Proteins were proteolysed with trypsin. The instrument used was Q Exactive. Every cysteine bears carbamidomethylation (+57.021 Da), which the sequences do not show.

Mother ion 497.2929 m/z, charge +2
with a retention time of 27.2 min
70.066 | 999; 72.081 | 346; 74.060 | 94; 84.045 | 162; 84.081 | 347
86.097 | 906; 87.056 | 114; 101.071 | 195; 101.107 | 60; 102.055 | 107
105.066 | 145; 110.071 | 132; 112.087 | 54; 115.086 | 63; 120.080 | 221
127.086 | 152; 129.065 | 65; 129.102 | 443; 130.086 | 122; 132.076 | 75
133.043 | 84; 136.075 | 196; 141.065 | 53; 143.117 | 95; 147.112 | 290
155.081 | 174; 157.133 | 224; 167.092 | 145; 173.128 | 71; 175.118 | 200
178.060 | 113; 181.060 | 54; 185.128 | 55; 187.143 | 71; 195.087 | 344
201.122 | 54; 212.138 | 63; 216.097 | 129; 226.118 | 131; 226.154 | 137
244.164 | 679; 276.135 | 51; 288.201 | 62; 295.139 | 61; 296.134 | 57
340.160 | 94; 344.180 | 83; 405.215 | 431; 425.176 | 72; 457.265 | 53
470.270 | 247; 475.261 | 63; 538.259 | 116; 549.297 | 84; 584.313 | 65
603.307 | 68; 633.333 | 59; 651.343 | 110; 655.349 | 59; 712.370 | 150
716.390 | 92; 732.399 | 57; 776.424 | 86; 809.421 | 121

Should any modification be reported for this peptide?
None.

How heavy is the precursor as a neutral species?
That works out to 992.571 Da: (m/z − 1.00728) × 2.

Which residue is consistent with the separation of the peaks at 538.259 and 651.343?
Taking the difference yields 113.084, in agreement with leucine or isoleucine (L/I), residue mass 113.084.

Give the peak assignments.
Imm-P	70.066
Imm-V	72.081
Imm-T	74.060
Imm-E-H2O	84.045
Imm-K-NH3	84.081
Imm-L/I	86.097
Imm-K	101.107
Imm-E	102.055
Imm-H	110.071
y1-H2O+	129.102
y1-NH3+	130.086
y1+	147.112
a2+	167.092
b2+	195.087
y2-H2O+	226.154
y2+	244.164
b3+	296.134
int TEI	344.180
b4+	425.176
int TEII	457.265
b5+	538.259
b6-H2O+	633.333
b6+	651.343
b7-H2O+	732.399

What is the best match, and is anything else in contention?
#1 GHTEIIVPK, 90%

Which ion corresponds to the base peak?
Ion Imm-P is the peak at m/z 70.066: the immonium ion of proline.

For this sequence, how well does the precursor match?
That is an error of +5.8 ppm, since the calculated m/z is 497.2900.

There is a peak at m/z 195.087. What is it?
m/z 195.087 is identified as b2+, representing the first 2 residues (GH), charge 1+.